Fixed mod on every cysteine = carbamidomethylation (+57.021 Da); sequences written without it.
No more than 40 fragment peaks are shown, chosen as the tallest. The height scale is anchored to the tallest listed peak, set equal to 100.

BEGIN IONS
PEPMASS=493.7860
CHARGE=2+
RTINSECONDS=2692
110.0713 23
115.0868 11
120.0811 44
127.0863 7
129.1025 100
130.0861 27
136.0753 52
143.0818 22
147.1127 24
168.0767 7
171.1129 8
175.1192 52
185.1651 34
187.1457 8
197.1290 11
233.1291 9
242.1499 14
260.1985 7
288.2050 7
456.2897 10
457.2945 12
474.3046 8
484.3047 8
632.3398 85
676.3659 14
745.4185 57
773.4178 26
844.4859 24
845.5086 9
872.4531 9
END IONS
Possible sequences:
1. AAVITENLR (99%)
Error: +1.8 ppm; Matched intensity: 39%; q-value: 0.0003; Source protein: NB-ARC domain-containing protein (A0A3Q7J0E4); Protein positions: 99-107; Organism: Solanum lycopersicum; Measured neutral mass: 985.557 Da; Order not shown by the fragments: E6-N7
Ion assignments: 115.0868 a2+; 143.0818 b2+; 175.1192 y1+; 242.1499 b3+; 288.2050 y2+; 456.2897 b5+; 632.3398 y5+; 745.4185 y6+; 844.4859 y7+

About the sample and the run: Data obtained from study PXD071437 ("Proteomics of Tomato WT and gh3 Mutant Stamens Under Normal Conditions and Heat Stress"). This sample is of Solanum lycopersicum origin. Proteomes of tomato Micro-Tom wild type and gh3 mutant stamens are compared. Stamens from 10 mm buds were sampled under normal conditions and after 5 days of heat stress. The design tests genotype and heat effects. Stamens ground, lysed in SDT buffer, FASP tryptic digestion, nano-UPLC coupled to Q Exactive Plus orbitrap mass spectrometer. The sample: strain: Micro-Tom; material: stamens from 10 mm floral buds. Cleavage enzyme: trypsin.